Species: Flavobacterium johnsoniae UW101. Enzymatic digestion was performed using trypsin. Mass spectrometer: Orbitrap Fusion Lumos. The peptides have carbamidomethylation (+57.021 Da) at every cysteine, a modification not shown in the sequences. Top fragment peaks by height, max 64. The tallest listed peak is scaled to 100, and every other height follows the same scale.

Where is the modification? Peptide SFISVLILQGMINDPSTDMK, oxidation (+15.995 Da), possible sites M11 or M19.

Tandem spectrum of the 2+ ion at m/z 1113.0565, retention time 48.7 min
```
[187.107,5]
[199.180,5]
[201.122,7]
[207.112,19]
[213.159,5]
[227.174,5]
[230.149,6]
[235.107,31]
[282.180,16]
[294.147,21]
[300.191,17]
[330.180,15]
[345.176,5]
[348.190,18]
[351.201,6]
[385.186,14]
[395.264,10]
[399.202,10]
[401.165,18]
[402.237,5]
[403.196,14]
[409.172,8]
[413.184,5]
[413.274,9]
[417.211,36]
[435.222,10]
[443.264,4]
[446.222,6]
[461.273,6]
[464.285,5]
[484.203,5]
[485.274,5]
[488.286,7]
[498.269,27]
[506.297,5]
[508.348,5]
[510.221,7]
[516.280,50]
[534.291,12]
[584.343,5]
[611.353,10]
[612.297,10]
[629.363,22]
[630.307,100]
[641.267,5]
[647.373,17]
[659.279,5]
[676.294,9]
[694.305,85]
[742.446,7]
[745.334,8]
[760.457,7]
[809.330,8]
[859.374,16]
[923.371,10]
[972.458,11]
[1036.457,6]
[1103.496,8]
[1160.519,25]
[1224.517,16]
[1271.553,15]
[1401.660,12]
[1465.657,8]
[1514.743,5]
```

Placement on M19 fits y2 at 294.147, y6 at 694.305 and y8 at 923.371; placement on M11 does not. The modification is on M19: SFISVLILQGMINDPSTDM(+15.99)K.

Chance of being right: 99%
Assignments:
y2: 294.147
y3: 409.172
y4: 510.221
y6: 694.305
y7: 809.330
y8: 923.371
y9: 1036.457
y11: 1224.517
y13: 1465.657
b2: 235.107
b3: 348.190
b4: 435.222
b5: 534.291
b6: 647.373
b7: 760.457
y2-64: 230.149
y3-64: 345.176
y4-64: 446.222
y6-64: 630.307
y6-18: 676.294
y7-64: 745.334
y8-64: 859.374
y9-64: 972.458
y10-64: 1103.496
y11-64: 1160.519
y13-64: 1401.660
y14-64: 1514.743
b3-18: 330.180
b4-18: 417.211
b5-18: 516.280
b6-18: 629.363
b7-18: 742.446
a2: 207.112
a5: 506.297
internal SV: 187.107
internal LI-28: 199.180
internal IS: 201.122
internal VL: 213.159
internal LI: 227.174
internal ISV-18: 282.180
internal ISV: 300.191
internal DPST: 401.165
internal ISVL: 413.274